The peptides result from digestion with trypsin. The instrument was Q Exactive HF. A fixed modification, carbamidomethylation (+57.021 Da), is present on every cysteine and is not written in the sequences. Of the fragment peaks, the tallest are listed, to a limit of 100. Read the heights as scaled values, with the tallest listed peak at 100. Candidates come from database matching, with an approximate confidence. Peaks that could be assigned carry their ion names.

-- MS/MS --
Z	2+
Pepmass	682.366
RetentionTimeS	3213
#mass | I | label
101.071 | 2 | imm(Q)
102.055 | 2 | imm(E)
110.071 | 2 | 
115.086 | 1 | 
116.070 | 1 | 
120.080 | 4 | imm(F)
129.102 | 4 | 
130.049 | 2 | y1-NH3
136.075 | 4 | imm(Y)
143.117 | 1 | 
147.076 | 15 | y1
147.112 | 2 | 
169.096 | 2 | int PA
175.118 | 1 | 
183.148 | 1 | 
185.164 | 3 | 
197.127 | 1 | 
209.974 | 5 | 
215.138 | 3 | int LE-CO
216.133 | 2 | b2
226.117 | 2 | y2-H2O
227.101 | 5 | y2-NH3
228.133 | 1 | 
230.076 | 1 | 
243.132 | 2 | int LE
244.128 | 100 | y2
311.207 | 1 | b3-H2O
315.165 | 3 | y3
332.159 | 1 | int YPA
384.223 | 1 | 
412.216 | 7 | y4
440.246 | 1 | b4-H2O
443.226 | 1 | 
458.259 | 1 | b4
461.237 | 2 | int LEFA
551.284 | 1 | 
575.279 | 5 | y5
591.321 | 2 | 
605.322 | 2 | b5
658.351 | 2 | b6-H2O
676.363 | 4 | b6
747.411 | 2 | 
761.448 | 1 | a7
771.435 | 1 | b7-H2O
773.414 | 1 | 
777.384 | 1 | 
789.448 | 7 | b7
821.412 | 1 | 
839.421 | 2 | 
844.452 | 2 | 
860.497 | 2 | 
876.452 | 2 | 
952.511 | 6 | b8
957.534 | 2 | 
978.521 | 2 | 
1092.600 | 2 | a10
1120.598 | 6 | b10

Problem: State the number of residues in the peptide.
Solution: It contains 12 residues.

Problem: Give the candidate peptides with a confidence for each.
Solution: SKLEFAIYPAPQ
Estimated confidence: 0.99

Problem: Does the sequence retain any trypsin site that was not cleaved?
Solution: 1, on the C-terminal side of K2.

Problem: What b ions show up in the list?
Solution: b2, b4, b5, b6, b7, b8 and b10.

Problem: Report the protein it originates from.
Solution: Tubulin alpha chain (LOC116296994, A0A6P8HZX0, Actinia tenebrosa), residues 165 to 176 (not unique: other genes encoding it, 4).

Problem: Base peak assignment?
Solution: That's y2 at m/z 244.128, in other words the last 2 residues (PQ), charge 1+.